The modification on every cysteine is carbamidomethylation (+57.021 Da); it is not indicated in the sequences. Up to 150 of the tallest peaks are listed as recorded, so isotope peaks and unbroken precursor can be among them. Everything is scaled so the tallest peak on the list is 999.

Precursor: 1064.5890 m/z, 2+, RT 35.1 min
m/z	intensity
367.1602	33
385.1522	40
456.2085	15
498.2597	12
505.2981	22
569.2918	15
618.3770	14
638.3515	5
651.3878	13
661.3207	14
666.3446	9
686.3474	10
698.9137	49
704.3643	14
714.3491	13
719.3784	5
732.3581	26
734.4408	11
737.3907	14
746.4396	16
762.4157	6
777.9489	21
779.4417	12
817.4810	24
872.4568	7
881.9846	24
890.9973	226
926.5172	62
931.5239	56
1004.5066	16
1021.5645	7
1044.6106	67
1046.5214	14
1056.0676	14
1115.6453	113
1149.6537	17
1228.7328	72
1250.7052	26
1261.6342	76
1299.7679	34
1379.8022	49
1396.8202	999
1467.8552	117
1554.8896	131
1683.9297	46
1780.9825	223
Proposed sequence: LYAPESAPALALNAQIEKTK
Match probability: 99%
Calculated monoisotopic mass: 2127.1576 Da | Cleavages seen: 14 of 19
Assignments: y4 = 505.2981 | b6 = 661.3207 | y13++ = 698.9137 | a7 = 704.3643 | b7-H2O = 714.3491 | b7 = 732.3581 | y6 = 746.4396 | y15++ = 777.9489 | y7 = 817.4810 | y17-H2O++ = 881.9846 | y17++ = 890.9973 | y18++ = 926.5172 | y8 = 931.5239 | y9 = 1044.6106 | precursor-NH3++ = 1056.0676 | y10 = 1115.6453 | y11 = 1228.7328 | y12 = 1299.7679 | y13-NH3 = 1379.8022 | y13 = 1396.8202 | y14 = 1467.8552 | y15 = 1554.8896 | y16 = 1683.9297 | y17 = 1780.9825

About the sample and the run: The sample was taken from Arabidopsis thaliana. The sample: strain: Col-0; time: 2.5 weeks growth; medium: soil, 16 hour photoperiod. Digestion of the proteins employed trypsin. Measurements were performed with Q Exactive as the instrument.